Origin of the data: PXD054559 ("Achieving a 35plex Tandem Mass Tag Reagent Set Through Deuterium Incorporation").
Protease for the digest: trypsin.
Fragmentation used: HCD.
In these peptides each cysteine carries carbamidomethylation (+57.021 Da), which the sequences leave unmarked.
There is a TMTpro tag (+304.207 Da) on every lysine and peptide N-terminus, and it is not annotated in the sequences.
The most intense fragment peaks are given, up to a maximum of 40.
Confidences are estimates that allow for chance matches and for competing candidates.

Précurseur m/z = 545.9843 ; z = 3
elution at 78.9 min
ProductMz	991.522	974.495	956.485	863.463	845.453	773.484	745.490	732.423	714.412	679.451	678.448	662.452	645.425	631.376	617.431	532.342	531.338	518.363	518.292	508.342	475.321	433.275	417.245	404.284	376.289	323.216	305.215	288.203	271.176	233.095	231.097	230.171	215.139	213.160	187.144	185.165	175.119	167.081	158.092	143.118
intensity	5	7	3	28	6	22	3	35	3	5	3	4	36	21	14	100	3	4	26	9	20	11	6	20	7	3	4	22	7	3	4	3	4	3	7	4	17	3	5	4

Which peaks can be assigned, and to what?
y1 +R (175.119), y2 +L (288.203), y3 +E (417.245), y4 +T (518.292), y5 +L (631.376), y6 +T (732.423), y7 +M (863.463), y8 +Q (991.522), b1 +V (404.284), b2 +A (475.321), b3 +G (532.342), b4 +L (645.425), b5 +Q (773.484), y1-NH3 (158.092), y2-NH3 (271.176), y6-H2O (714.412), y7-H2O (845.453), y8-NH3 (974.495), a1 (376.289), a4 (617.431), a5 (745.490), int(TL-CO) (187.144), int(TL) (215.139), int(TE) (231.097), int(MT) (233.095), tag ion (305.215)

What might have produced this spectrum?
VAGLQMTLTELR
P(correct): 99%

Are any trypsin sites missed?
None were missed.

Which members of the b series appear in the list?
b1, b2, b3, b4 and b5.

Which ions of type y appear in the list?
y1, y2, y3, y4, y5, y6, y7 and y8.